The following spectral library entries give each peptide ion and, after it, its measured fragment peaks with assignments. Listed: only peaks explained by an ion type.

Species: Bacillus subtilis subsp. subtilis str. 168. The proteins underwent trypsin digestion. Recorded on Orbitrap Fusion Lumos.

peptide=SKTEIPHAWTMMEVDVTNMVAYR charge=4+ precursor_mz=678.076
175.119 16 y1
409.219 56 y3
508.288 72 y4
559.308 17 b5
586.273 16 b15^3+
619.295 13 b16^3+
619.630 18 b16^3+ iso1
639.329 41 y5
641.816 18 b11^2+
652.978 18 b17^3+
673.822 36 prec-NH3^4+
674.069 12 prec-NH3^4+ iso1
707.336 21 b12^2+
707.837 22 b12^2+ iso1
734.672 17 b19^3+
753.371 88 y6
771.858 64 b13^2+
821.392 17 b14^2+
837.392 21 y7-NH3
854.419 75 y7
878.905 100 b15^2+
928.439 25 b16^2+
928.941 32 b16^2+ iso1
1035.985 22 b18^2+
1036.485 30 b18^2+ iso1
1068.514 27 y9
P(correct): 99%